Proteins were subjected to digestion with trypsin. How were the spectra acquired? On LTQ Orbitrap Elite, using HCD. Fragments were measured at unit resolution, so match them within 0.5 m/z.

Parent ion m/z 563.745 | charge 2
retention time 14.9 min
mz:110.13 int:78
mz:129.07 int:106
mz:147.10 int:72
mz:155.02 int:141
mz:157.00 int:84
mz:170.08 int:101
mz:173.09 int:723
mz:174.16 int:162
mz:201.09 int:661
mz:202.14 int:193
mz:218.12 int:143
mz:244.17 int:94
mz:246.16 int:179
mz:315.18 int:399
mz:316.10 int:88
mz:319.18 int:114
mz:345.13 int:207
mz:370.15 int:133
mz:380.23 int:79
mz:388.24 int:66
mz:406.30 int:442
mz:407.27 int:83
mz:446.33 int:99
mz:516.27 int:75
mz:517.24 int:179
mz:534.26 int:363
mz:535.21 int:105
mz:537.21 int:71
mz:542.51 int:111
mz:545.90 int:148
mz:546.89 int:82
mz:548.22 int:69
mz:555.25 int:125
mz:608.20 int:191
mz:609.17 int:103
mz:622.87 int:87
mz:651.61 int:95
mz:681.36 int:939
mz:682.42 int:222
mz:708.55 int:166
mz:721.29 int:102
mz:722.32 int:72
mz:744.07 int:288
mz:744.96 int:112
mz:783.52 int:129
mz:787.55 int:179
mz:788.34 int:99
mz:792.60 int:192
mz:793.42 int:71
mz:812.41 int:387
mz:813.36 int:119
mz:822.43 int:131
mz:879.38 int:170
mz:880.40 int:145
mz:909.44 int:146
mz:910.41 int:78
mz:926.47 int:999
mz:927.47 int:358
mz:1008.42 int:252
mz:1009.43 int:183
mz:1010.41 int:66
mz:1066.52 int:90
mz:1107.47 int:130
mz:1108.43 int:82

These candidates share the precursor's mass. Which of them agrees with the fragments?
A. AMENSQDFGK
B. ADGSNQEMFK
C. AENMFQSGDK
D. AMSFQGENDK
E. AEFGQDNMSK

C

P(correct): 99%
What each peak is: y8+ at 926.47; y6+ at 681.36; a2+ at 173.09; b2+ at 201.09; y4+ at 406.30; b3+ at 315.18; y7+ at 812.41; y5+ at 534.26; y8+ 13C at 927.47; y6+ 13C at 682.42; y5-NH3+ at 517.24; y8-NH3+ at 909.44; y7+ 13C at 813.36; y3+ at 319.18; y1-H2O+ at 129.07; y5+ 13C at 535.21; b6+ at 721.29; b4+ at 446.33; y2-H2O+ at 244.17; y4+ 13C at 407.27; y8-NH3+ 13C at 910.41; y5-H2O+ at 516.27; y1+ at 147.10; y4-H2O+ at 388.24